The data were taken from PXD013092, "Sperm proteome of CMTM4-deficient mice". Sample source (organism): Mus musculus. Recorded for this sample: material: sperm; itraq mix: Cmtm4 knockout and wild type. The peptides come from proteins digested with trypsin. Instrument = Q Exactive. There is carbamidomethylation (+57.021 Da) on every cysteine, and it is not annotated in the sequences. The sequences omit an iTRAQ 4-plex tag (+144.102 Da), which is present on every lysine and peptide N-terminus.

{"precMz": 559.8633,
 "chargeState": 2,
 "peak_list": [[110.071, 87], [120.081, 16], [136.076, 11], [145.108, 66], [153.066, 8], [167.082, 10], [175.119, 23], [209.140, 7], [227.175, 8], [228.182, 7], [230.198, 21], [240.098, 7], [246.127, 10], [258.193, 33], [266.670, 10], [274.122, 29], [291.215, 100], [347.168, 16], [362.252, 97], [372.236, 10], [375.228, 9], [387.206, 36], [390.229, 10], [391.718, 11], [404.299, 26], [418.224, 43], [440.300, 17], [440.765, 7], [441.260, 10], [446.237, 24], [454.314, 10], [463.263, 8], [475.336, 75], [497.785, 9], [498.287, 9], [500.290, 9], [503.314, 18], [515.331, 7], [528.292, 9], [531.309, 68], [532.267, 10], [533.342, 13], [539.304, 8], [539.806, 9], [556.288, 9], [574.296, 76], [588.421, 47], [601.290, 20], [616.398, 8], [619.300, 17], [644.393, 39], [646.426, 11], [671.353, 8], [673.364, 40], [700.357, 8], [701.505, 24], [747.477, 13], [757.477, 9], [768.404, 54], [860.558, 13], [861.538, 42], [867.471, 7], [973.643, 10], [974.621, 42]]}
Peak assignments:
145.108,tag ion
227.175,internal-LI
230.198,a1
246.127,internal-CL-CO
258.193,b1
274.122,internal-CL
291.215,y1
362.252,y2
387.206,internal-CLI
390.229,a2
418.224,b2
475.336,y3
500.290,internal-CLII
503.314,a3
531.309,b3
588.421,y4
616.398,a4
644.393,b4
701.505,y5
757.477,b5
861.538,y6
Peptide call: LCLIIAK
Confidence in the match: confident
Modified residues: only the fixed ones
Molecular formula: C46[13C]6H95N11[15N]2O11S
Precursor error: -1.5 ppm
Explained intensity: 52%
Backbone bonds with an ion: 6 of 6
From protein: A-kinase anchor protein 3 (Akap3, O88987)
Residues: 691-697
Species: Mus musculus